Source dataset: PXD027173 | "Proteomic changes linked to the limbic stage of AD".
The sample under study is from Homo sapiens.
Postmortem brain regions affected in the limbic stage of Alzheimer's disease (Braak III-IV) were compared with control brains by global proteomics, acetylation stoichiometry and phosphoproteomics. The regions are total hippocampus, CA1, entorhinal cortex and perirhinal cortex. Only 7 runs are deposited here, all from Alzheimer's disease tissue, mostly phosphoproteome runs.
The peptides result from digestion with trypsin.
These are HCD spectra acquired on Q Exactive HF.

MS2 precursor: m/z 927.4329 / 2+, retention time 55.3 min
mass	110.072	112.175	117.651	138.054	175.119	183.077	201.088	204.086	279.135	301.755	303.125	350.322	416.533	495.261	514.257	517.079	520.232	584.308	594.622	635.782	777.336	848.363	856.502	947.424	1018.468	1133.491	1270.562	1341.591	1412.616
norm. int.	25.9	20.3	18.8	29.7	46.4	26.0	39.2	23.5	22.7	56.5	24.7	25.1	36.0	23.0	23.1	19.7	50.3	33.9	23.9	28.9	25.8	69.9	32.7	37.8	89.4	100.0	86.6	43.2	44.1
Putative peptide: EAIQAAHDAVAQEGQC[Carbamidomethyl]R (very strong, 99%)
Formula: C74H120N26O28S
Calculated monoisotopic mass: 1852.8486 Da
Backbone bonds with an ion: 11 of 16
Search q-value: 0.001
Source protein: Ubiquitin carboxyl-terminal hydrolase isozyme L1 (UCHL1, P09936)
Position in protein: 137-153
Species: Homo sapiens
Precursor neutral mass: 1852.851 Da
Termini: one end was not made by the enzyme
Residues the ladder does not order: E1-A2, I3-Q4, Q12-E13, G14-C16
Peak assignments: 110.072 [immonium H]; 175.119 [y1]; 183.077 [b2-H2O]; 201.088 [b2]; 495.261 [b5-H2O]; 520.232 [y4]; 584.308 [b6]; 635.782 [y11^2+]; 777.336 [y6]; 848.363 [y7]; 947.424 [y8]; 1018.468 [y9]; 1133.491 [y10]; 1270.562 [y11]; 1341.591 [y12]; 1412.616 [y13]